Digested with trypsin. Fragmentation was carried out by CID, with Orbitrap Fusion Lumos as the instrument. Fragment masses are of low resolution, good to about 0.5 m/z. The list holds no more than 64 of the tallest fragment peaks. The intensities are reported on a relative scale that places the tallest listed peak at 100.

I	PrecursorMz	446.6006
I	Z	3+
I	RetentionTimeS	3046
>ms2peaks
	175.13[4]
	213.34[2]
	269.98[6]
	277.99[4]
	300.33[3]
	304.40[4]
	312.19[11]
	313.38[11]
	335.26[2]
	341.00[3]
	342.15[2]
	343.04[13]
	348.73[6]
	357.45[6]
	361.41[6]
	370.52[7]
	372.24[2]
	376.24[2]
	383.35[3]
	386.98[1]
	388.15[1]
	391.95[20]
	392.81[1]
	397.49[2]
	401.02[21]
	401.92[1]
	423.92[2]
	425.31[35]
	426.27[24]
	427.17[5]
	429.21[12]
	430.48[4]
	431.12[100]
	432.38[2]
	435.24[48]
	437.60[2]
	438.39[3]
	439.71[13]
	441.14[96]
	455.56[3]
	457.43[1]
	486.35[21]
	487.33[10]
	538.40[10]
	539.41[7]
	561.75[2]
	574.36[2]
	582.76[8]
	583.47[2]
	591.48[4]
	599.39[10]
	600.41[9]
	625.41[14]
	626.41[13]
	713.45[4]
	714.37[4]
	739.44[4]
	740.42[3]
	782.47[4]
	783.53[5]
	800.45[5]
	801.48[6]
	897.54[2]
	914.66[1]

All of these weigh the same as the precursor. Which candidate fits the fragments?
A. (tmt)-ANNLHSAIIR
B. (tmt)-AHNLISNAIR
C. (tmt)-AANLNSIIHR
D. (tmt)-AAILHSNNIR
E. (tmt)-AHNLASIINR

C, which is (tmt)-AANLNSIIHR. Number of matched b and y ions: 4 for A, 3 for B, 17 for C, 7 for D and 4 for E.

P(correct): 99%
Assignments:
175.13  y1+
312.19  y2+
425.31  y3+
538.40  y4+
625.41  y5+
739.44  y6+
372.24  b2+
486.35  b3+
599.39  b4+
713.45  b5+
800.45  b6+
401.02  b6++
582.76  b9++
782.47  b6-H2O+
391.95  b6-H2O++